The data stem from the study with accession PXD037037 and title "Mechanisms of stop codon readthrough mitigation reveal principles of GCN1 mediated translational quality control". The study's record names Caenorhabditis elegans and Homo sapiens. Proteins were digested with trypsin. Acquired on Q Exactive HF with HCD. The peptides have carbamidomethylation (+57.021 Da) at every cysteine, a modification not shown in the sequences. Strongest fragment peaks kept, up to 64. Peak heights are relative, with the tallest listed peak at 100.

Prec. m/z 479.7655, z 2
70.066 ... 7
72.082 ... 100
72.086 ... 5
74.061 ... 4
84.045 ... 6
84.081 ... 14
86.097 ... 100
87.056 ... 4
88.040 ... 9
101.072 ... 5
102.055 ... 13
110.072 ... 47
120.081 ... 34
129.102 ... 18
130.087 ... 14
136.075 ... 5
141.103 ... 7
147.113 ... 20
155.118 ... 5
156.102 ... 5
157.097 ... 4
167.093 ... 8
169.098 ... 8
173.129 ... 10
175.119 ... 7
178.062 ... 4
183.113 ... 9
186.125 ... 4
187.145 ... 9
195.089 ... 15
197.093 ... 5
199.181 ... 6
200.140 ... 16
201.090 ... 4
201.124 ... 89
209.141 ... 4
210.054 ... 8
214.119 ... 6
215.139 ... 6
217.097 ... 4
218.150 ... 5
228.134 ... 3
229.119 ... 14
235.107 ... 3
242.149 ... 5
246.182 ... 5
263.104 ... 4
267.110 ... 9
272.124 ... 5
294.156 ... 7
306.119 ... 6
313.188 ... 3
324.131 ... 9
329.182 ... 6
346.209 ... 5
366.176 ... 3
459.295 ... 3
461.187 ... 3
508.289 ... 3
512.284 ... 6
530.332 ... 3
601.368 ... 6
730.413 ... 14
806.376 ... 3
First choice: DIEAALQAK
Reliability: 0.99
Molecular formula: C41H71N11O15
Monoisotopic mass: 957.5131 Da
Intensity explained: 47%
Source protein: Glutathione peroxidase 2 (gpx-2, O62327)
Species: Caenorhabditis elegans
Measured neutral mass: 957.516 Da
Fragment assignments: 84.045 (E-H2O immonium); 84.081 (K-NH3 immonium); 86.097 (L/I immonium); 88.040 (a1); 101.072 (Q immonium); 102.055 (E immonium); 129.102 (y1-H2O); 130.087 (y1-NH3); 147.113 (y1); 200.140 (y2-H2O); 201.124 (a2); 218.150 (y2); 229.119 (b2); 272.124 (EAA internal); 313.188 (ALQ internal); 329.182 (y3-NH3); 346.209 (y3); 459.295 (y4); 530.332 (y5); 601.368 (y6); 730.413 (y7)